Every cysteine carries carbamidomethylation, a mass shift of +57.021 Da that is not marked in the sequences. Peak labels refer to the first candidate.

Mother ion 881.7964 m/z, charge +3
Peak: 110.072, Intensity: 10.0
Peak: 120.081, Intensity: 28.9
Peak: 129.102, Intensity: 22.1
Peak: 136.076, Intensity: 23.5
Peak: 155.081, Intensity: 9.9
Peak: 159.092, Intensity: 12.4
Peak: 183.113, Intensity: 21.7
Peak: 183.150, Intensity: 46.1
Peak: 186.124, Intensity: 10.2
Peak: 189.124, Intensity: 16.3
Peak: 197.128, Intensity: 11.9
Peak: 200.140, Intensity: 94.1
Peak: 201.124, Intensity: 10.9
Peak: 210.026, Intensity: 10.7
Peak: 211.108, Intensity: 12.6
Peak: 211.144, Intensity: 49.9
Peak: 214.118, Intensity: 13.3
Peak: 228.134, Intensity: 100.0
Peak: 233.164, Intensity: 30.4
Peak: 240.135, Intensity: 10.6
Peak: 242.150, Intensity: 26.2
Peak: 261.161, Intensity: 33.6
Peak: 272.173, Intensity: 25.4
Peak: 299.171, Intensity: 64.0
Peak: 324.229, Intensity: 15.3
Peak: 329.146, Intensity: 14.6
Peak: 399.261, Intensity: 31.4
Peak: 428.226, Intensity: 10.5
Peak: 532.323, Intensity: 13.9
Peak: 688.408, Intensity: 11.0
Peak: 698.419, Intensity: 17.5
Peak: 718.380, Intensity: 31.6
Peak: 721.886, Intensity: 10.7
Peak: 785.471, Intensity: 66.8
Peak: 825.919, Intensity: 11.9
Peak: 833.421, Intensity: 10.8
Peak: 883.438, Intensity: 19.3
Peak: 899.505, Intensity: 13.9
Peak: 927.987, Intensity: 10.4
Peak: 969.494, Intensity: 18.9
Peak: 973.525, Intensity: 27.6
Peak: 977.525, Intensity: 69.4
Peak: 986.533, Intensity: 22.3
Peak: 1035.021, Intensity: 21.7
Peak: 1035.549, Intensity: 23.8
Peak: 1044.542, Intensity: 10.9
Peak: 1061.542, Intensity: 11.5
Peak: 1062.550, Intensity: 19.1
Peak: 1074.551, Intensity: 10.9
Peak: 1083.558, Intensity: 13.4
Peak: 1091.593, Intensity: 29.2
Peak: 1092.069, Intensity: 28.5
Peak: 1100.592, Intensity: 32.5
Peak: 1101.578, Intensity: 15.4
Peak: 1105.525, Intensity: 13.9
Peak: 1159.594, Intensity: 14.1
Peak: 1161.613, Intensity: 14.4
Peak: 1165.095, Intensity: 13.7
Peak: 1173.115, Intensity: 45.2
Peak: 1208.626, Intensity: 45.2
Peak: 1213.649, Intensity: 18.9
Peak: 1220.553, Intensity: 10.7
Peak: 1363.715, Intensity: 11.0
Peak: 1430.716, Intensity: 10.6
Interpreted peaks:
mz,ion
272.17,y2+ +PR
532.32,y4+ +LF
688.41,y6+ +GV
785.47,y7+ +P
899.51,y8+ +N
986.53,y9+ +S
1100.59,y10+ +N
1213.65,y11+ +I
927.99,y16++
977.53,y17++ +V
1035.02,y18++ +D
1091.59,y19++ +L
1173.12,y20++ +Y
1208.63,y21++ +A
228.13,b2+ +NI
299.17,b3+ +A
1074.55,b9+
1430.72,b12+ +PCV
1083.56,y10-NH3+
211.11,b2-NH3+
969.49,b17-H2O++
200.14,a2+
155.08,PG internal
233.16,LF-CO internal
261.16,LF internal
120.08,immonium F
136.08,immonium Y
Peptide call: NIAYLDVREPCVINSNPGVLFPR 99%
Mods: only the fixed ones
Precursor error: +1.3 ppm
Backbone bonds with an ion: 15 of 22
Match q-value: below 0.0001
Observed mass: 2642.367 Da

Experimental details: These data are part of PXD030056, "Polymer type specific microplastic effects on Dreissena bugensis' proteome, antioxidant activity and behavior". Organism of origin: Dreissena rostriformis bugensis. Conditions of this sample: material: digestive gland. Peptides were produced with trypsin as the protease. Spectra from Q Exactive HF-X.